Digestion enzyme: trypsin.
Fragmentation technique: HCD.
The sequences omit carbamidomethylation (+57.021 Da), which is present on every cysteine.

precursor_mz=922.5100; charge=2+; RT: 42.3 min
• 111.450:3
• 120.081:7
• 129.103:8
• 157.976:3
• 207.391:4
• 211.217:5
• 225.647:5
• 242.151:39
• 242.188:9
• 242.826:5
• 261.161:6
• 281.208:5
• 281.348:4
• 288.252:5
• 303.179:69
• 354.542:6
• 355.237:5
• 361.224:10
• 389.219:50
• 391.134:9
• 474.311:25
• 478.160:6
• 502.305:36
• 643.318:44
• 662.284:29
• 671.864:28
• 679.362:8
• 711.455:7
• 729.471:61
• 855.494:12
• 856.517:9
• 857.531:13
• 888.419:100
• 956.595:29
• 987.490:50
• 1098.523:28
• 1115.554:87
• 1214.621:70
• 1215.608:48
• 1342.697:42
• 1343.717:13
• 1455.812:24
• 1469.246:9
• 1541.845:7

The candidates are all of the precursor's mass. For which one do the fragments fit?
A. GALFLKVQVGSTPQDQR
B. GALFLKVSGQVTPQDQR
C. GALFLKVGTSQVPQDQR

Chosen: A (GALFLKVQVGSTPQDQR).

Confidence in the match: 99%
Fragment ions: 120.081 F immonium; 242.151 b3; 242.188 internal-LK; 261.161 internal-LF; 303.179 y2; 361.224 a4; 389.219 b4; 474.311 a5; 502.305 b5; 643.318 y5; 671.864 y12(2+); 711.455 b7-18; 729.471 b7; 857.531 b8; 888.419 y8; 956.595 b9; 987.490 y9; 1098.523 y10-17; 1115.554 y10; 1214.621 y11; 1342.697 y12; 1455.812 y13; 1541.845 b15